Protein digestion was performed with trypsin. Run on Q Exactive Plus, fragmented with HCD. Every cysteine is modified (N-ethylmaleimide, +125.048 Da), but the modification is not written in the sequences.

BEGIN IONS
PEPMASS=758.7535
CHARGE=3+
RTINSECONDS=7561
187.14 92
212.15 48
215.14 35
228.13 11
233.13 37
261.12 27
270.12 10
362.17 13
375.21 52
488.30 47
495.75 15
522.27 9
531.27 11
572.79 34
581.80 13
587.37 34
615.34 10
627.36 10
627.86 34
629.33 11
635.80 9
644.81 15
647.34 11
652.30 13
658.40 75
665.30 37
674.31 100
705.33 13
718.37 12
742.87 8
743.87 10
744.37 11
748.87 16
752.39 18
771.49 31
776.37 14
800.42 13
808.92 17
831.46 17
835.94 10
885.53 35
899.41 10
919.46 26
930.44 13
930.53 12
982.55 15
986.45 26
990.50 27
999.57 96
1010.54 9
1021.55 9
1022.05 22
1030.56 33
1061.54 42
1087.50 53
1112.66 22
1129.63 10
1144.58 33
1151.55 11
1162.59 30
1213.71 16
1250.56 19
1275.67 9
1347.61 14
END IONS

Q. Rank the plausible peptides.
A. TLGENHPAVAATLNNLAVLYGK[+8.0142]
Reliability: 0.99

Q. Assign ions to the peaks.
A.
- y2, 212.15
- y3, 375.21
- y4, 488.30
- y5, 587.37
- y6, 658.40
- y7, 771.49
- y8, 885.53
- y9, 999.57
- y10, 1112.66
- y11, 1213.71
- y20(2+), 1030.56
- b2, 215.14
- b6, 652.30
- b9, 919.46
- b10, 990.50
- b10(2+), 495.75
- b11, 1061.54
- b11(2+), 531.27
- b12, 1162.59
- b12(2+), 581.80
- b13, 1275.67
- b15(2+), 752.39
- b16(2+), 808.92
- y9-NH3, 982.55
- y20-H2O(2+), 1021.55
- y20-NH3(2+), 1022.05
- b11-H2O(2+), 522.27
- b12-H2O, 1144.58
- b12-H2O(2+), 572.79
- b13-H2O(2+), 629.33
- b15-NH3(2+), 743.87
- b16-NH3(2+), 800.42
- b17-NH3(2+), 835.94
- a2, 187.14
- internal LN, 228.13
- b15-NH3(2+) M+1, 744.37

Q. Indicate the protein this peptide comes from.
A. Kinesin light chain (Klc, P46824), residues 261 to 282.

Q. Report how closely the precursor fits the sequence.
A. Error +5.6 ppm vs. calculated m/z 758.7493.

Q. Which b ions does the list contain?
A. b2, b6, b9, b10, b11, b12, b13, b15 and b16.